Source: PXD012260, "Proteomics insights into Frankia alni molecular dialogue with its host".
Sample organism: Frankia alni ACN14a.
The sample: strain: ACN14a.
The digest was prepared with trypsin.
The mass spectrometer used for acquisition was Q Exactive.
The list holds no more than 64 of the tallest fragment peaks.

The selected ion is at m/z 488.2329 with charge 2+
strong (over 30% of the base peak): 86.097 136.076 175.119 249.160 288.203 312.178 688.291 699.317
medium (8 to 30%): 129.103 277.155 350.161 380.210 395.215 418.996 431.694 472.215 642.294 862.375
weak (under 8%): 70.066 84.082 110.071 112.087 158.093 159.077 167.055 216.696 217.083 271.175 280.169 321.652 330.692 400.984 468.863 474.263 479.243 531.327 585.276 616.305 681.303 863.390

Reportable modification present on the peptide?
No, none.

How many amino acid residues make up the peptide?
It has 9 residues.

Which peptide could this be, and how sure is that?
LYGGGTDHR, 90%

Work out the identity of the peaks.
136.076  Imm-Y
699.317  y7
249.160  a2
312.178  y2
86.097  Imm-L/I
175.119  y1
350.161  y7^2
431.694  y8^2
862.375  y8
642.294  y6
277.155  b2
112.087  Imm-R-NH3
217.083  internal TD
681.303  y7-H2O
110.071  Imm-H
159.077  internal GT
158.093  y1-NH3
321.652  y6^2
585.276  y5